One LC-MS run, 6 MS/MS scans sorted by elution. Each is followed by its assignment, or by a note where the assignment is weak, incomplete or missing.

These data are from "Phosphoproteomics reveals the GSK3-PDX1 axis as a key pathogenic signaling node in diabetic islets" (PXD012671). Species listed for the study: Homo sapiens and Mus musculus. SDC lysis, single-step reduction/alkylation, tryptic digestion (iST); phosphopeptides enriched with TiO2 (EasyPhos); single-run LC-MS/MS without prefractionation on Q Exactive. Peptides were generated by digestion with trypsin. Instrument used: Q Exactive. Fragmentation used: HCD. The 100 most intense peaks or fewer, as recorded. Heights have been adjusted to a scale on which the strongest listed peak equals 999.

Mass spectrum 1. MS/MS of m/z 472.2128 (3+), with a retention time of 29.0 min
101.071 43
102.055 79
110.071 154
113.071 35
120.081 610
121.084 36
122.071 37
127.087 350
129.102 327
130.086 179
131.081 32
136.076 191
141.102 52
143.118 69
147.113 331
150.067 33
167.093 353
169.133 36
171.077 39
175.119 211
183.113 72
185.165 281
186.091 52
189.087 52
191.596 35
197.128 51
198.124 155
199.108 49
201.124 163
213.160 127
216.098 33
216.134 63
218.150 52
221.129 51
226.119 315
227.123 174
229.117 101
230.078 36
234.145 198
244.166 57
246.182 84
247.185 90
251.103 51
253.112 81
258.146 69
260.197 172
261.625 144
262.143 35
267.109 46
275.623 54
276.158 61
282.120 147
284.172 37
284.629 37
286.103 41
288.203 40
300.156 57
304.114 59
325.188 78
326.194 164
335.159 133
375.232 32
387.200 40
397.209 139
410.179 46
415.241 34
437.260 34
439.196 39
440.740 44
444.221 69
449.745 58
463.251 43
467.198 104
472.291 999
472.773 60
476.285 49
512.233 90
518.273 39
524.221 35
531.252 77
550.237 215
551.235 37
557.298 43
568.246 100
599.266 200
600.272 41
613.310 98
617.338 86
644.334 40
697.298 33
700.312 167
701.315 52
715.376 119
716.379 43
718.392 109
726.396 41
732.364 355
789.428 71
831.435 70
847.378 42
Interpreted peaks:
* 147.113 = y1 +K
* 234.145 = y2 +S
* 397.209 = y3 +Y
* 199.108 = y3^2+
* 512.233 = y4 +D
* 599.266 = y5 +S
* 700.312 = y6 +T
* 847.378 = y7 +F
* 282.120 = b2 +[Carbamidomethyl]-HS
* 410.179 = b3 +Q
* 467.198 = b4 +G
* 568.246 = b5 +T
* 284.629 = b5^2+
* 129.102 = y1-H2O
* 130.086 = y1-NH3
* 216.134 = y2-H2O
* 550.237 = b5-H2O
* 275.623 = b5-H2O^2+
* 697.298 = b6-H2O
* 167.093 = a1
* 286.103 = int(TSD-H2O)
* 304.114 = int(TSD)
* 101.071 = Q immonium
* 110.071 = H immonium
* 120.081 = F immonium
* 136.076 = Y immonium
* 121.084 = F immonium M+1
* 551.235 = b5-H2O M+1
* 600.272 = y5 M+1
* 701.315 = y6 M+1
Best match: [Carbamidomethyl]-HSQGTFTSDYSK (0.55); H[Carbamidomethyl]SQGTFTSDYSK (0.20)
The peaks do not settle the modification site.
Measured neutral mass: 1413.617 Da

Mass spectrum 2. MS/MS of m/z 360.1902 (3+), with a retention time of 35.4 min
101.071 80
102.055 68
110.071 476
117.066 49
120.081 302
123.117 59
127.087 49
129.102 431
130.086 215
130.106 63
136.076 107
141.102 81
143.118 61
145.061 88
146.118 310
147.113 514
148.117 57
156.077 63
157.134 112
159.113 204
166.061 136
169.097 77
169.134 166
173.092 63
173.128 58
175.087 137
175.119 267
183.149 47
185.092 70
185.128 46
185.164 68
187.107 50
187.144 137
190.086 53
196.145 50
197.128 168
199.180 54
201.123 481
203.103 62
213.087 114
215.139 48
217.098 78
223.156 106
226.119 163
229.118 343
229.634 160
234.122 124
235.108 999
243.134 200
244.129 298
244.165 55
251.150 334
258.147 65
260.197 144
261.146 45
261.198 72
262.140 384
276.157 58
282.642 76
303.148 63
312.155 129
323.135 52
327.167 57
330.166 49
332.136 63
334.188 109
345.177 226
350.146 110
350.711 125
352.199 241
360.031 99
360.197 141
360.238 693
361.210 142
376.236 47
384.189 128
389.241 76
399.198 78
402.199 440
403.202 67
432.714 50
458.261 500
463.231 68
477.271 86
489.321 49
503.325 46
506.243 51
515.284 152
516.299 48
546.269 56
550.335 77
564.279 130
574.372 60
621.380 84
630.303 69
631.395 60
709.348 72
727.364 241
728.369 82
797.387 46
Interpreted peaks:
* 147.113 = y1 +K
* 244.129 = y2 +D[Dehydrated]
* 345.177 = y3 +T
* 173.092 = y3^2+
* 402.199 = y4 +G
* 515.284 = y5 +L
* 258.147 = y5^2+
* 727.364 = y7 +PD
* 432.714 = y8^2+ +H
* 215.139 = b2 +TL
* 352.199 = b3 +H
* 564.279 = b5 +PD
* 282.642 = b5^2+
* 129.102 = y1-H2O
* 130.086 = y1-NH3
* 226.119 = y2-H2O
* 327.167 = y3-H2O
* 384.189 = y4-H2O
* 709.348 = y7-H2O
* 197.128 = b2-H2O
* 334.188 = b3-H2O
* 546.269 = b5-H2O
* 187.144 = a2
* 350.146 = int(HPD)
* 463.231 = int(LHPD)
* 110.071 = H immonium
* 130.106 = y1-H2O M+1
* 148.117 = y1 M+1
* 403.202 = y4 M+1
* 728.369 = y7 M+1
Best match: TLHPDLGTD[Dehydrated]K (0.70); TLHPDLGT[Dehydrated]DK (0.20)
The peaks do not settle the modification site.
Measured neutral mass: 1077.549 Da

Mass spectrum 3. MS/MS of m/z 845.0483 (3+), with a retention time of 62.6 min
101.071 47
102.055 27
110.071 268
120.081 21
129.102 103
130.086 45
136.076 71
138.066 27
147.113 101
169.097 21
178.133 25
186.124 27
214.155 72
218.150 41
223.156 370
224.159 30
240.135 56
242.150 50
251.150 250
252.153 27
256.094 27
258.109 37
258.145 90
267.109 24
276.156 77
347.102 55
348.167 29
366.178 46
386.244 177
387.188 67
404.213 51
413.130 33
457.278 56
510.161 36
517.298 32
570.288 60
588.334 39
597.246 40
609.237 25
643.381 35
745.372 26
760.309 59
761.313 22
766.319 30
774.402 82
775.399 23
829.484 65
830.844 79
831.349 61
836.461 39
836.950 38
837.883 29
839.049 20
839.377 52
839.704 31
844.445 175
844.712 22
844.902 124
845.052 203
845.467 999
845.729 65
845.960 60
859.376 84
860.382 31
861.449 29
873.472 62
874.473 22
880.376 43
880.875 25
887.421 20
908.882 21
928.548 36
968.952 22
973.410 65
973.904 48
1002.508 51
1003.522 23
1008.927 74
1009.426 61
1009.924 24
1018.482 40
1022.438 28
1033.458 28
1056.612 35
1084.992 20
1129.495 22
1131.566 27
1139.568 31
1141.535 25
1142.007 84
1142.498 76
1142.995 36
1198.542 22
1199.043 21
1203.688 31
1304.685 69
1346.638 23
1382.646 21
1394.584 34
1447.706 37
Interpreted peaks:
* 147.113 = y1 +K
* 276.156 = y2 +E
* 404.213 = y3 +Q
* 517.298 = y4 +I
* 588.334 = y5 +A
* 774.402 = y7 +GE
* 873.472 = y8 +V
* 1002.508 = y9 +E
* 1139.568 = y10 +H
* 570.288 = y10^2+
* 1382.646 = y12 +NE
* 837.883 = y14^2+ +YQ[Deamidated]
* 887.421 = y15^2+ +V
* 968.952 = y16^2+ +Y
* 1142.007 = y19^2+ +DC[Carbamidomethyl]A
* 1198.542 = y20^2+ +I
* 251.150 = b2 +HI
* 366.178 = b3 +D
* 597.246 = b5 +C[Carbamidomethyl]A
* 760.309 = b6 +Y
* 859.376 = b7 +V
* 1022.438 = b8 +Y
* 1394.584 = b11 +Q[Deamidated]NE
* 766.319 = b12^2+ +H
* 830.844 = b13^2+ +E
* 880.376 = b14^2+ +V
* 908.882 = b15^2+ +G
* 973.410 = b16^2+ +E
* 1008.927 = b17^2+ +A
* 1129.495 = b19^2+ +IQ
* 129.102 = y1-H2O
* 130.086 = y1-NH3
* 258.145 = y2-H2O
* 387.188 = y3-NH3
* 348.167 = b3-H2O
* 223.156 = a2
* 839.049 = precursor-H2O^3+
* 839.377 = precursor-NH3^3+
* 845.052 = precursor^3+
* 214.155 = int(IQ-CO)
* 242.150 = int(IQ)
* 258.109 = int(QE)
* 267.109 = int(EH)
* 347.102 = int(DC[Carbamidomethyl]A)
* 101.071 = Q immonium
* 102.055 = E immonium
* 110.071 = H immonium
* 136.076 = Y immonium
* 224.159 = a2 M+1
* 252.153 = b2 M+1
* 761.313 = b6 M+1
* 775.399 = y7 M+1
* 831.349 = b13^2+ M+1
* 839.704 = precursor-NH3^3+ M+1
* 860.382 = b7 M+1
* 874.473 = y8 M+1
* 880.875 = b14^2+ M+1
* 973.904 = b16^2+ M+1
* 1009.426 = b17^2+ M+1
* 1009.924 = b17^2+ M+2
* 1199.043 = y20^2+ M+1
Best match: HIDC[Carbamidomethyl]AYVYQ[Deamidated]NEHEVGEAIQEK (0.90); HIDC[Carbamidomethyl]AYVYQN[Deamidated]EHEVGEAIQEK (0.10)
The peaks do not settle the modification site.
Precursor mass error: +0.1 ppm; Measured neutral mass: 2532.123 Da; Order taken from the database: C4-A5, N10-E11

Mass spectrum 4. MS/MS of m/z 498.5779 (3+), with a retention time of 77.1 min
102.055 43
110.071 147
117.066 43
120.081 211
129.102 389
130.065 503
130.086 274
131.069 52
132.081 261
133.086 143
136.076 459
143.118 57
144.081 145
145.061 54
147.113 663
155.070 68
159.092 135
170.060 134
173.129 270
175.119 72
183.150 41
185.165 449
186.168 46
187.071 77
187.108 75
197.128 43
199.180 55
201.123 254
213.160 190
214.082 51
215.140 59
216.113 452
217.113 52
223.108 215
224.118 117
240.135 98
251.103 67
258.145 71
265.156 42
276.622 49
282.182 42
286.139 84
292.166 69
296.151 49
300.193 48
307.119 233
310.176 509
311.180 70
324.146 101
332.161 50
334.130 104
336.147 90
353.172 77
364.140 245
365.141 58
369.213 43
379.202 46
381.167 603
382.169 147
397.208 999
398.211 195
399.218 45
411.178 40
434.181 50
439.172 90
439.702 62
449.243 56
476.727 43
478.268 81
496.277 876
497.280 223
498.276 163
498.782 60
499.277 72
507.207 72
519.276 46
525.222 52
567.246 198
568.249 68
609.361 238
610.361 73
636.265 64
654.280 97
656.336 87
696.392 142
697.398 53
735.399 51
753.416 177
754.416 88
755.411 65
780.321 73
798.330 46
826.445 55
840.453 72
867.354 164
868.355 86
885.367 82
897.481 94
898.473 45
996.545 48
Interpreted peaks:
* 147.113 = y1 +K
* 310.176 = y2 +Y
* 397.208 = y3 +S
* 496.277 = y4 +V
* 609.361 = y5 +L
* 696.392 = y6 +S
* 753.416 = y7 +G
* 840.453 = y8 +S
* 381.167 = b2 +[Carbamidomethyl]-WH
* 567.246 = b3 +W
* 654.280 = b4 +S
* 798.330 = b6 +SG
* 885.367 = b7 +S
* 129.102 = y1-H2O
* 130.086 = y1-NH3
* 292.166 = y2-H2O
* 379.202 = y3-H2O
* 478.268 = y4-H2O
* 735.399 = y7-H2O
* 636.265 = b4-H2O
* 780.321 = b6-H2O
* 867.354 = b7-H2O
* 434.181 = b7-H2O^2+
* 216.113 = a1
* 353.172 = a2
* 117.066 = int(SG-CO)
* 145.061 = int(SG)
* 173.129 = int(SL-CO)
* 185.165 = int(LV-CO)
* 187.108 = int(VS)
* 201.123 = int(SL)
* 213.160 = int(LV)
* 223.108 = int(SY-CO)
* 240.135 = int(GSL-H2O)
* 251.103 = int(SY)
* 258.145 = int(GSL)
* 282.182 = int(SLV-H2O)
* 296.151 = int(HW-CO)
* 300.193 = int(SLV)
* 324.146 = int(HW)
* 411.178 = int(HWS)
* 110.071 = H immonium
* 136.076 = Y immonium
* 159.092 = W immonium
* 186.168 = int(LV-CO) M+1
* 311.180 = y2 M+1
* 382.169 = b2 M+1
* 398.211 = y3 M+1
* 399.218 = y3 M+2
* 497.280 = y4 M+1
* 568.249 = b3 M+1
* 610.361 = y5 M+1
* 697.398 = y6 M+1
* 754.416 = y7 M+1
* 868.355 = b7-H2O M+1
Best match: [Carbamidomethyl]-WHWSSGSLVSYK (0.45); WH[Carbamidomethyl]WSSGSLVSYK (0.30)
The peaks do not settle the modification site.
Measured neutral mass: 1492.712 Da

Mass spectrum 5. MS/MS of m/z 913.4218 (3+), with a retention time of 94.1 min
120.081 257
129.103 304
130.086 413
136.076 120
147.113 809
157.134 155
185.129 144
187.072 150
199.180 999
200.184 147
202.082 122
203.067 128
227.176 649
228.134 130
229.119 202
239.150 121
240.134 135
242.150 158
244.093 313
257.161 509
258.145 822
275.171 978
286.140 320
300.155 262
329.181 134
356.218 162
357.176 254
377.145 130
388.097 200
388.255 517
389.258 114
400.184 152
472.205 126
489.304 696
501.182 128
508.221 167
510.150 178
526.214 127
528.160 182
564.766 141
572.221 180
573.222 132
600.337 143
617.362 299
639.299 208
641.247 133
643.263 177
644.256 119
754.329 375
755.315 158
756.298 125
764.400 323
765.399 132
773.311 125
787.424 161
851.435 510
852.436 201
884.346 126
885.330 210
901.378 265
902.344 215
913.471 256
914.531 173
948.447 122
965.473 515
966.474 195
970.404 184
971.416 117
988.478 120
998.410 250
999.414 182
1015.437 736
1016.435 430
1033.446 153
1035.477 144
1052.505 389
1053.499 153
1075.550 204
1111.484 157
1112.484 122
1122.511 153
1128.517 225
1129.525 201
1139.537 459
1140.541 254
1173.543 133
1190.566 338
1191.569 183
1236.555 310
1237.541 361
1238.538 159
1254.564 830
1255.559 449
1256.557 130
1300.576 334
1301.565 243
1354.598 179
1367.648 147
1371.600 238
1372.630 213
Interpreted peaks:
* 147.113 = y1 +K
* 275.171 = y2 +Q
* 388.255 = y3 +I
* 489.304 = y4 +T
* 617.362 = y5 +Q
* 764.400 = y6 +M[Oxidation]
* 851.435 = y7 +S
* 965.473 = y8 +N
* 1052.505 = y9 +S
* 1139.537 = y10 +S
* 1254.564 = y11 +D
* 1367.648 = y12 +L
* 227.176 = b2 +LL
* 356.218 = b3 +E
* 639.299 = b6 +D[Dehydrated]GE
* 754.329 = b7 +D
* 1015.437 = b9 +FN
* 1128.517 = b10 +L
* 1300.576 = b12 +GD
* 1371.600 = b13 +A
* 129.103 = y1-H2O
* 130.086 = y1-NH3
* 257.161 = y2-H2O
* 258.145 = y2-NH3
* 600.337 = y5-NH3
* 948.447 = y8-NH3
* 1035.477 = y9-NH3
* 1122.511 = y10-NH3
* 1190.566 = y11-CH4SO
* 1236.555 = y11-H2O
* 1237.541 = y11-NH3
* 998.410 = b9-NH3
* 199.180 = a2
* 157.134 = int(AL-CO)
* 185.129 = int(AL)
* 187.072 = int(GE)
* 202.082 = int(SN)
* 203.067 = int(DS)
* 228.134 = int(NL)
* 229.119 = int(LD)
* 242.150 = int(IQ)
* 244.093 = int(GDA)
* 286.140 = int(LGD)
* 300.155 = int(DAL)
* 357.176 = int(LGDA)
* 377.145 = int(DFN)
* 400.184 = int(NLGD)
* 120.081 = F immonium
* 200.184 = a2 M+1
* 389.258 = y3 M+1
* 765.399 = y6 M+1
* 852.436 = y7 M+1
* 966.474 = y8 M+1
* 999.414 = b9-NH3 M+1
* 1016.435 = b9 M+1
* 1053.499 = y9 M+1
* 1129.525 = b10 M+1
* 1140.541 = y10 M+1
* 1191.569 = y11-CH4SO M+1
* 1238.538 = y11-NH3 M+1
* 1255.559 = y11 M+1
* 1256.557 = y11 M+2
Best match: LLED[Dehydrated]GEDFNLGDALDSSNSM[Oxidation]QTIQK (0.55); LLEDGED[Dehydrated]FNLGDALDSSNSM[Oxidation]QTIQK (0.20); LLEDGE[Dehydrated]DFNLGDALDSSNSM[Oxidation]QTIQK (0.15)
The peaks do not settle the modification site.
Measured neutral mass: 2737.244 Da

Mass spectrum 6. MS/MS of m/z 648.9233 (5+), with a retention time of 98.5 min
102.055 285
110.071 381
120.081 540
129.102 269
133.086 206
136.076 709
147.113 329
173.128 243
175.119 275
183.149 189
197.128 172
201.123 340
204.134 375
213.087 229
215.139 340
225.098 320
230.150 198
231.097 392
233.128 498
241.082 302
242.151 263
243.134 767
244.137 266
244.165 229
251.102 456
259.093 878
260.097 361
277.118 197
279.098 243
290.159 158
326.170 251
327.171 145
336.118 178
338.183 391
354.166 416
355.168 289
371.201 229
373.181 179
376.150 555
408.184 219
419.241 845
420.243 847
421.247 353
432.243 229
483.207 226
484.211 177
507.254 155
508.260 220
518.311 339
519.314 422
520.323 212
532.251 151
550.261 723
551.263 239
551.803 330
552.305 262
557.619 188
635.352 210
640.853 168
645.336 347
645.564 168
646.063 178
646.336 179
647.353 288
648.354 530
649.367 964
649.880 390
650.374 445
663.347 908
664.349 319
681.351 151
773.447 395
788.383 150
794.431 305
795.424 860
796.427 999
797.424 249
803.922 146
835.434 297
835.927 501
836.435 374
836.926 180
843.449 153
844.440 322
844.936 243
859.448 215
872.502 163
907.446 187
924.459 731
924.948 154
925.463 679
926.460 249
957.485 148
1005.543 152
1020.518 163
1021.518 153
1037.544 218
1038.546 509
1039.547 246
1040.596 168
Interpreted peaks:
* 147.113 = y1 +K
* 371.201 = y3 +HS
* 508.260 = y4 +H
* 835.434 = y14^2+
* 1020.518 = y18^2+
* 225.098 = b2 +HS
* 338.183 = b3 +L
* 550.261 = b5 +PD
* 663.347 = b6 +L
* 129.102 = y1-H2O
* 532.251 = b5-H2O
* 645.336 = b6-H2O
* 635.352 = a6
* 102.055 = E immonium
* 110.071 = H immonium
* 136.076 = Y immonium
* 551.263 = b5 M+1
* 646.336 = b6-H2O M+1
* 664.349 = b6 M+1
Best match: HSLPDLPYDYGALEPHINAQIM[Oxidation]QLHHSK (0.35)
Measured neutral mass: 3239.580 Da